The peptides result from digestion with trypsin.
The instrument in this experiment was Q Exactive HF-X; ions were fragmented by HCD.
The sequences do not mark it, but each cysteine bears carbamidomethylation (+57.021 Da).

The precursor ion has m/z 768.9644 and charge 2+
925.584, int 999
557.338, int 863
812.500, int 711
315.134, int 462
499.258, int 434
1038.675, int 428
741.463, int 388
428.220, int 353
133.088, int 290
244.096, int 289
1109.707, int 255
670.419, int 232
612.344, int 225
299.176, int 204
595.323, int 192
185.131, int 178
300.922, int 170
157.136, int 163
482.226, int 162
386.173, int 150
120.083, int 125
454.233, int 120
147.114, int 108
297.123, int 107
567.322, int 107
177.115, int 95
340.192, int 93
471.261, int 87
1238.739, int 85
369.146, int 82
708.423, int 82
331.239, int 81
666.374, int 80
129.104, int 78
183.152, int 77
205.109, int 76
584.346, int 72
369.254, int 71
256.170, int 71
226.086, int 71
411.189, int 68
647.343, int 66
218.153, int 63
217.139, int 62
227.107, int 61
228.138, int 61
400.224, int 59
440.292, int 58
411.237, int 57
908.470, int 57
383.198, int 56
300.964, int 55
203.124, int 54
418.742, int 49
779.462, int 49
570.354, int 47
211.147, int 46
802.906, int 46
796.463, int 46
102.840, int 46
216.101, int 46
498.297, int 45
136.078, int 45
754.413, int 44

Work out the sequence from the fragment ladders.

The precursor at m/z 768.9644 with charge 2+ has a neutral mass of 1535.914 Da.

y ladder (C-terminus first), start = water + proton (19.018):
y1 147.114: +128.096 = K
y2 218.153: +71.039 = A
y3 331.239: +113.086 = L/I
y5 557.338: +226.099 = possibly E + P (order not shown)
y6 670.419: +113.081 = L/I
y7 741.463: +71.044 = A
y8 812.500: +71.037 = A
y9 925.584: +113.084 = L/I
y10 1038.675: +113.091 = L/I
y11 1109.707: +71.032 = A
Last y ion to MH+: 427.21 = a gap, not read here

b ladder from the N-terminus, baseline proton = 1.007:
b2 185.131: +184.124 = possibly A + L/I (order not shown)
b3 299.176: +114.045 = N
b4 428.220: +129.044 = E
b5 499.258: +71.038 = A
b6 612.344: +113.086 = L/I
b8 796.463: +184.119 = possibly A + L/I (order not shown)

What the steps support is {184.124}NEALLAAL{226.099}LAK; they leave the rest open. I and L are not distinguished.

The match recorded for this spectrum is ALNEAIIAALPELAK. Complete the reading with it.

184.124 = AL (calculated 184.121)
226.099 = PE (calculated 226.095)
Calculated mass 1535.892 Da; observed 1535.914 Da.

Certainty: 99%
Fragment matches: 147.114 -> y1, 218.153 -> y2, 331.239 -> y3, 557.338 -> y5, 670.419 -> y6, 741.463 -> y7, 812.500 -> y8, 925.584 -> y9, 1038.675 -> y10, 1109.707 -> y11, 185.131 -> b2, 299.176 -> b3, 428.220 -> b4, 499.258 -> b5, 612.344 -> b6, 796.463 -> b8, 129.104 -> y1-H2O, 411.189 -> b4-NH3, 157.136 -> a2, 400.224 -> a4, 471.261 -> a5, 584.346 -> a6, 183.152 -> internal LP-CO, 211.147 -> internal LP, 216.101 -> internal NE-CO, 226.086 -> internal NE-H2O, 227.107 -> internal PE, 228.138 -> internal LN, 244.096 -> internal NE, 256.170 -> internal IAA, 297.123 -> internal NEA-H2O, 315.134 -> internal NEA, 340.192 -> internal LPE, 369.254 -> internal AIIA